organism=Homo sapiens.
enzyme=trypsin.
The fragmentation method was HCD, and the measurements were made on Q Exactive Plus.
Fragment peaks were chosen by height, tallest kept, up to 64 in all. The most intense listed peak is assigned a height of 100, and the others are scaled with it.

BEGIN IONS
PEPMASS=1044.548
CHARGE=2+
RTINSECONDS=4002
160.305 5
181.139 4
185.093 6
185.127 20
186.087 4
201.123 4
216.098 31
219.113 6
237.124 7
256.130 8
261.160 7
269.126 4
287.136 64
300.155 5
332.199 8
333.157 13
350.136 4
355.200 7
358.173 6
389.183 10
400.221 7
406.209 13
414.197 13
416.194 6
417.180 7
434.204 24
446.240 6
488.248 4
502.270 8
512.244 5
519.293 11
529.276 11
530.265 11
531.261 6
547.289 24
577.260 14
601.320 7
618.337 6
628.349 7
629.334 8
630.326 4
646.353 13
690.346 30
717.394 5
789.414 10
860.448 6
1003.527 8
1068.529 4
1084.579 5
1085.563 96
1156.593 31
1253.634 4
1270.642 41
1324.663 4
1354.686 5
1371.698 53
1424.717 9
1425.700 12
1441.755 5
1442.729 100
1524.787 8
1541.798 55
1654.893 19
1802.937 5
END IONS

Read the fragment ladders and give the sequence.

A neutral mass of 2087.081 Da follows from the precursor at m/z 1044.548 with charge 2+.

y-ion ladder, read starting at the C-terminus, from H2O plus a proton (19.018):
y1 185.127: +166.109 = R(+10.01)
y2 300.155: +115.028 = D
y3 414.197: +114.042 = N
y4 577.260: +163.063 = Y
y5 690.346: +113.086 = L/I
y6 789.414: +99.068 = V
y7 860.448: +71.034 = A
y9 1085.563: +225.115 = maybe P + Q; order not shown
y10 1156.593: +71.030 = A
y11 1270.642: +114.049 = N
y12 1371.698: +101.056 = T
y13 1442.729: +71.031 = A
y14 1541.798: +99.069 = V
y15 1654.893: +113.095 = L/I
From the final y ion to the full peptide (MH+): 433.20 = an unresolved gap

We read the b series from the N-terminus, starting from a proton (1.007):
b2 216.098: +215.091 = maybe N + T, or Q + S; order not shown
b3 287.136: +71.038 = A
b4 434.204: +147.068 = F
b5 547.289: +113.085 = L/I
b6 646.353: +99.064 = V
b7 717.394: +71.041 = A
b 1003.527: +286.133 = an unresolved gap

These singly charged ions give only part of the sequence: [215.091]AFLVATNA[225.115]AVLYNDR(+10.01). Each L may be isoleucine.

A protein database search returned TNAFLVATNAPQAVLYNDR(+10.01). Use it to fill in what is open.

TN accounts for the 215.091 gap (calc. 215.091).
PQ accounts for the 225.115 gap (calc. 225.111).
Total: 2087.068 Da calculated, 2087.081 Da from the precursor.

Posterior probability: 99%
Peak identities:
m/z 185.127: y1
m/z 186.087: NA internal
m/z 216.098: b2
m/z 219.113: AF internal
m/z 261.160: FL internal
m/z 269.126: b3-H2O
m/z 287.136: b3
m/z 300.155: y2
m/z 332.199: AFL internal
m/z 333.157: NAF internal
m/z 358.173: ATNA internal
m/z 406.209: a4
m/z 414.197: y3
m/z 416.194: b4-H2O
m/z 417.180: b4-NH3
m/z 434.204: b4
m/z 446.240: NAFL internal
m/z 519.293: a5
m/z 529.276: b5-H2O
m/z 530.265: b5-NH3
m/z 547.289: b5
m/z 577.260: y4
m/z 628.349: b6-H2O
m/z 629.334: b6-NH3
m/z 646.353: b6
m/z 690.346: y5
m/z 717.394: b7
m/z 789.414: y6
m/z 860.448: y7
m/z 1003.527: b10
m/z 1068.529: y9-NH3
m/z 1085.563: y9
m/z 1156.593: y10
m/z 1270.642: y11
m/z 1371.698: y12
m/z 1424.717: y13-H2O
m/z 1425.700: y13-NH3
m/z 1442.729: y13
m/z 1541.798: y14
m/z 1654.893: y15